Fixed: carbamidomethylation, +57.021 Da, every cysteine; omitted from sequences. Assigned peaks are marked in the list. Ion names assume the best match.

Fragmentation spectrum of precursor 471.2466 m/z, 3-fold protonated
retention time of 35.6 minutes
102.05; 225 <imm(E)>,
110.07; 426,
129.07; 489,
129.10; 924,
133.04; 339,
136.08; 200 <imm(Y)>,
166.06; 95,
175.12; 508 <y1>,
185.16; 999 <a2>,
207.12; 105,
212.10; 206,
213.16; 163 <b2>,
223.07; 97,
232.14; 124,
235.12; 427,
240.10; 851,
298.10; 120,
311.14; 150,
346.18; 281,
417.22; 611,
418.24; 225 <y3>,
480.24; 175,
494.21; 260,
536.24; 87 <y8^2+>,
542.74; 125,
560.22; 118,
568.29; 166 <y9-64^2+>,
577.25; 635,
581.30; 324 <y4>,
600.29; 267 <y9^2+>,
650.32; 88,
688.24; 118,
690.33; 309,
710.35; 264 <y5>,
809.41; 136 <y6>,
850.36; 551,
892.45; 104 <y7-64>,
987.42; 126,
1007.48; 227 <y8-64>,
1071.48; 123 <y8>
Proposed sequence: LVKDM[Oxidation]VEYKDR 99%
Formula: C61H102N16O20S; Backbone bonds with an ion: 7 of 10; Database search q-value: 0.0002; Protein: Afamin (AFM, P43652); Taxon: Homo sapiens; Observed mass: 1410.718 Da; Residues whose order the peaks leave open: L1-V2, D4-M5, K9-D10
Probably mixed in: EQAPHCICANGR, 3+, precursor 471.54. Ions: 232.14 [y2]; 346.18 [y3]; 417.22 [y4]; 577.25 [y5]; 690.33 [y6]; 850.36 [y7]; 987.42 [y8]

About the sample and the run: Biological source: Homo sapiens. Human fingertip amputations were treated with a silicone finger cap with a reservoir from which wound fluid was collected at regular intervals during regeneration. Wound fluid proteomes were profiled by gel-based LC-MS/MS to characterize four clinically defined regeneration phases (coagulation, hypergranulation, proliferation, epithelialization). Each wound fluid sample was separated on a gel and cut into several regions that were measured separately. Sample details: material: wound fluid; clinical group: fingertip amputation wound; treatment: silicone finger cap. The peptides come from proteins digested with trypsin. Recorded on Q Exactive HF.